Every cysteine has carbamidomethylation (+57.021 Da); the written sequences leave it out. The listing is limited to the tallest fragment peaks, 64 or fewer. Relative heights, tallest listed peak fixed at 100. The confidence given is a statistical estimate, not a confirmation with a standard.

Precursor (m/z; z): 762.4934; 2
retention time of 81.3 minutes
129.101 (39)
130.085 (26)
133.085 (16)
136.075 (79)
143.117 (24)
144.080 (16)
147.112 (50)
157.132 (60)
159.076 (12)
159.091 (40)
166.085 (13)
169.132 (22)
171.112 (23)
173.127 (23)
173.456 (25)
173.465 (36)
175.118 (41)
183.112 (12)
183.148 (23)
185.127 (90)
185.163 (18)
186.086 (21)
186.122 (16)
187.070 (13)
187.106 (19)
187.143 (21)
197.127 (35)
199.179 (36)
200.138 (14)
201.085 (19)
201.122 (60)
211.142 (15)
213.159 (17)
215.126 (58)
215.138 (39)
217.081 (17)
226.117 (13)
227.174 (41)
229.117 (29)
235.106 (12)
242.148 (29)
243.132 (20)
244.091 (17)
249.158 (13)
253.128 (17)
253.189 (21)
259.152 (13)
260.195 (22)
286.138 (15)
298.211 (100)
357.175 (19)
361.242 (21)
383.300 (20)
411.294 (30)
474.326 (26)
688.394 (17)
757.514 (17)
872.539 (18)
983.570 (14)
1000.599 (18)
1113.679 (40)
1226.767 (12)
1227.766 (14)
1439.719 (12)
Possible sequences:
- ALLLLQDLGILTLK - 99%
PTMs: none; Molecular formula: C72H130N16O19; Calculated mass: 1522.9698 Da; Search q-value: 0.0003
Ions assigned:
ion	m/z
y(1)	147.112
y(2)	260.195
y(3)	361.242
y(4)	474.326
y(7)	757.514
y(8)	872.539
y(9)	1000.599
y(10)	1113.679
y(11)	1226.767
b(2)	185.127
b(3)	298.211
b(4)	411.294
y(1)-18	129.101
y(1)-17	130.085
y(9)-17	983.570
a(2)	157.132
a(4)	383.300
DLG internal	286.138
LQD internal	357.175
y(11) isotope	1227.766

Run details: Recorded for this sample: organism: mouse gut microbiome with Escherichia coli spike-in; material: feces peptides spiked with E. coli peptides; treatment: 13C-labeled E. coli peptide spike-in; dose: 50 atom% 13C. The proteins had been digested by trypsin. The peptide ions were fragmented by HCD; the mass spectrometer was Orbitrap Fusion.